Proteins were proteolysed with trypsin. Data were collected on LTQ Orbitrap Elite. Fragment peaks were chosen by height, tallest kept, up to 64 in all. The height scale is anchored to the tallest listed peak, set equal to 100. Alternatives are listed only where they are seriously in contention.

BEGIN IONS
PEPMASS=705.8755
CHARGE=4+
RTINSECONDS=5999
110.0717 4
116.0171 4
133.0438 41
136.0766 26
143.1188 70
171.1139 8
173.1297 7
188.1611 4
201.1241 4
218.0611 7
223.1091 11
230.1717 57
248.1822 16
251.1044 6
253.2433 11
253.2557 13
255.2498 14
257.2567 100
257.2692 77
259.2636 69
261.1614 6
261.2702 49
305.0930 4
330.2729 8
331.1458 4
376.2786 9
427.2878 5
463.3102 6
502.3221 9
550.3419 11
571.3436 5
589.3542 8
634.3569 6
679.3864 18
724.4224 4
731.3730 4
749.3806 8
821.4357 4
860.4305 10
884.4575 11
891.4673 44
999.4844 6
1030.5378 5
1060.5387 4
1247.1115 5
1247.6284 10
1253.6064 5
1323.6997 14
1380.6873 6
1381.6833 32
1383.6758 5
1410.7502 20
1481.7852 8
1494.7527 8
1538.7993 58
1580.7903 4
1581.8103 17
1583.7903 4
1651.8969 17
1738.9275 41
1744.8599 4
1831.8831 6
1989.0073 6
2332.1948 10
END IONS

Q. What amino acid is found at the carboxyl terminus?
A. Lysine, symbol K.

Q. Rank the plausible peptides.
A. {"GIC[+57.0215]GSK[+229.1629]SYSIGASYLRPDESSK[+229.1629]": "99%"}

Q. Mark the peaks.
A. Imm-C(cam) 133.0438; Imm-Y 136.0766; a2 143.1188; b2 171.1139; tag ion 230.1717; int C[+57.0215]GS 305.0930; b3 331.1458; y1 376.2786; y2 463.3102; int GSK[+229.1629] 502.3221; y3 550.3419; int GSK[+229.1629]S 589.3542; y4 679.3864; b13 2+ 749.3806; y6 891.4673; y7-NH3 1030.5378; b12 1410.7502; y11 1481.7852; y12 1538.7993; y13 1651.8969; y14 1738.9275; y16 1989.0073

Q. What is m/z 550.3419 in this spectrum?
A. The signal at m/z 550.3419 corresponds to y3, namely the last 3 residues (SSK), charge 1+.